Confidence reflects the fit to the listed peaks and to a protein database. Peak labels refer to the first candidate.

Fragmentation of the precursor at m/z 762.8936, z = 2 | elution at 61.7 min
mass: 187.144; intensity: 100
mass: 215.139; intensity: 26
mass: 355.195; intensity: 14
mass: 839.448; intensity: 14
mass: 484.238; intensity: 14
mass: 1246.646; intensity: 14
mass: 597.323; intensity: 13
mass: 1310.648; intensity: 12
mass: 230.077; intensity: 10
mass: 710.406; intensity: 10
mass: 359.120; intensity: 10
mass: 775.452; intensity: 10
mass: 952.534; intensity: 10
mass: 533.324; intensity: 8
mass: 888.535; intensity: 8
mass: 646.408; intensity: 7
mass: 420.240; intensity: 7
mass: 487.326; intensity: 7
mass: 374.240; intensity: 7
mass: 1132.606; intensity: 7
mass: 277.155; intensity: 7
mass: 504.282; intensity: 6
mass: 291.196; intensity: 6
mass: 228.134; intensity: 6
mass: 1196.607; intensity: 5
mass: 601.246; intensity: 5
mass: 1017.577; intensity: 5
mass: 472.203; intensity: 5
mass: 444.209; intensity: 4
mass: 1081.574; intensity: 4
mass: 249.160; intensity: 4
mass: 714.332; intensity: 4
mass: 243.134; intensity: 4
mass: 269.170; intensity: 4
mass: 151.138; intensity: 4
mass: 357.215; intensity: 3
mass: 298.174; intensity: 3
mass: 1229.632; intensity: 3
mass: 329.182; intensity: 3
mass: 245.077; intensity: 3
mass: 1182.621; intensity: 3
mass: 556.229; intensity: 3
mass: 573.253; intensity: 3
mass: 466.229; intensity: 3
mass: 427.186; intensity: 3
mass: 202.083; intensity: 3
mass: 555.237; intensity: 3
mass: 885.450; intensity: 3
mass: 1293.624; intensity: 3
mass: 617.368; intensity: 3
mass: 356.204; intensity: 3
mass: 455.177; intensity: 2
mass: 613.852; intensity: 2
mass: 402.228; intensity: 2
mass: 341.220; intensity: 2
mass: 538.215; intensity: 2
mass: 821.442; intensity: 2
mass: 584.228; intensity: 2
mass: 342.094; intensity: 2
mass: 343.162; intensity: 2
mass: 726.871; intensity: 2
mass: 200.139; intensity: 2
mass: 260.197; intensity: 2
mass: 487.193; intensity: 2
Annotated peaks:
  151.138 y1
  298.174 y2
  355.195 y3
  484.238 y4
  597.323 y5
  710.406 y6
  839.448 y7
  952.534 y8
  1081.574 y9
  1196.607 y10
  1310.648 y11
  215.139 b2
  329.182 b3
  444.209 b4
  573.253 b5
  291.196 y3-CH4SO
  420.240 y4-CH4SO
  466.229 y4-H2O
  533.324 y5-CH4SO
  646.408 y6-CH4SO
  775.452 y7-CH4SO
  821.442 y7-H2O
  888.535 y8-CH4SO
  1017.577 y9-CH4SO
  1132.606 y10-CH4SO
  1246.646 y11-CH4SO
  1293.624 y11-NH3
  427.186 b4-NH3
  555.237 b5-H2O
  556.229 b5-NH3
  187.144 a2
  200.139 int. LN-CO
  202.083 int. ND-CO
  228.134 int. LN
  230.077 int. ND
  243.134 int. EL
  245.077 int. DE
  343.162 int. LND
  359.120 int. NDE
  472.203 int. LNDE
Best candidate: TLNDELEIIEGM(ox)K(+4)
P(correct): 0.99
Modifications: oxidation on M12 and a SILAC label on K13
Monoisotopic mass: 1523.7691 Da
Mass error: +2.3 ppm
Explained intensity: 82%
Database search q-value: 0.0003
Protein: 60 kDa heat shock protein, mitochondrial (HSPD1, P10809)
Species: Homo sapiens
Residues whose order the peaks leave open: T1-L2

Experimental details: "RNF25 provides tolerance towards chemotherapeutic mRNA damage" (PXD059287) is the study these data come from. Species sampled: Homo sapiens. Conditions of this sample: strain: HAP1; material: cells; dose: 5 µM; time: 4 hours; extract: diGly (ubiquitin remnant) peptide enrichment. Digestion of the proteins employed trypsin. Instrument used: Q Exactive Plus. Fragmentation used: HCD.